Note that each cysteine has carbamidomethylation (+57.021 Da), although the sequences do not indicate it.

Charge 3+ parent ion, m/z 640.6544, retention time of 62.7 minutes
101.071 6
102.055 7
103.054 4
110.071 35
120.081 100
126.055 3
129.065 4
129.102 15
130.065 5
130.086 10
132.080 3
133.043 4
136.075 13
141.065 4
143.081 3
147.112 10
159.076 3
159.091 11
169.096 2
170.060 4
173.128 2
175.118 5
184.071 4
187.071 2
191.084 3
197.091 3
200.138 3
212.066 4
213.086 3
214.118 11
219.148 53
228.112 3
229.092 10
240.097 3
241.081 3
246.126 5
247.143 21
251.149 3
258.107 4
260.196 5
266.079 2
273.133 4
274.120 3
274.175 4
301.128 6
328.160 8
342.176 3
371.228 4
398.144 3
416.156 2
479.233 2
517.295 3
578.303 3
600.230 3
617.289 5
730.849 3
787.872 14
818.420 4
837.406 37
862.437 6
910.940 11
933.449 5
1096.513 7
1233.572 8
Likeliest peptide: VFVNNIHYDATEEQLK, high, 99%
Elemental formula: C86H130N22O28 | Calculated mass: 1918.9425 Da | Mass error: -0.6 ppm | Bonds covered: 11 of 15 | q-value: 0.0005 | Protein: Bm1694, isoform a (bma-sart-3, A0A0J9XU65) | Residues: 707-722 | Protein's organism: Brugia malayi | Precursor neutral mass: 1918.941 Da | Stretches of unproven order: N5-I6, A10-E12, E13-Q14
Peaks accounted for: 147.112 -> y1, 260.196 -> y2, 517.295 -> y4, 818.420 -> y7, 933.449 -> y8, 1096.513 -> y9, 1233.572 -> y10, 617.289 -> y10²⁺, 730.849 -> y12²⁺, 787.872 -> y13²⁺, 837.406 -> y14²⁺, 910.940 -> y15²⁺, 247.143 -> b2, 129.102 -> y1-H2O, 130.086 -> y1-NH3, 371.228 -> y3-NH3, 219.148 -> a2, 159.076 -> internal DA-CO, 187.071 -> internal DA, 214.118 -> internal VN, 229.092 -> internal NN, 240.097 -> internal EQ-H2O, 251.149 -> internal IH, 258.107 -> internal EQ, 273.133 -> internal HY-CO, 301.128 -> internal HY, 328.160 -> internal VNN, 342.176 -> internal NNI, 416.156 -> internal HYD, 479.233 -> internal NNIH, 101.071 -> imm Q, 102.055 -> imm E, 110.071 -> imm H, 120.081 -> imm F, 136.075 -> imm Y

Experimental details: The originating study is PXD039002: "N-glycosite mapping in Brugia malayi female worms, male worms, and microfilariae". The origin of the sample is Brugia malayi. Conditions of this sample: material: microfilariae; time: microfilariae; treatment: PNGase F deglycosylation in 18O water; extract: total tryptic peptides (no enrichment). The protease here was trypsin. Which instrument and fragmentation? Q Exactive and HCD.